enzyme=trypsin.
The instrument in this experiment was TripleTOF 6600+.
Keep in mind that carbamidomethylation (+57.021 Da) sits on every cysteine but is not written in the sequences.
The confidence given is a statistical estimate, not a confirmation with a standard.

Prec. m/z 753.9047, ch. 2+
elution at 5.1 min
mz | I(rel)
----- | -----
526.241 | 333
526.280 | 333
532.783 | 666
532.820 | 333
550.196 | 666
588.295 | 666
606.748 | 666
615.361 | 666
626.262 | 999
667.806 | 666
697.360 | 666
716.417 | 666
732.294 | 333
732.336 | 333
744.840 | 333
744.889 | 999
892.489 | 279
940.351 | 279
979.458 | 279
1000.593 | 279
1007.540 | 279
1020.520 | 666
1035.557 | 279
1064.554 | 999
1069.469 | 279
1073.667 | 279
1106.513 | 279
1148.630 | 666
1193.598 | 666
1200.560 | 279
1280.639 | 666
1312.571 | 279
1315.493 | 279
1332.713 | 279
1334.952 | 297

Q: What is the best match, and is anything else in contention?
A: ILSEGPGHTGAKPSR (almost certain)

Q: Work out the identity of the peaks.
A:
parent-H2O^2	744.89
y11	1064.55
y11^2	532.78
y12-H2O^2	588.30
y6	615.36
y14^2	697.36
y7	716.42
b11	1020.52
y12	1193.60
y13	1280.64
y9-H2O	892.49
y10	1007.54
b14	1332.71

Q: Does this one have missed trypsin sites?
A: Zero missed sites.

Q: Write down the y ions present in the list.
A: y6, y7, y10, y11, y12, y13 and y14.

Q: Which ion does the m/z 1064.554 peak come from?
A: The ion observed at m/z 1064.554 is y11. It represents the last 11 residues (GPGHTGAKPSR), charge 1+.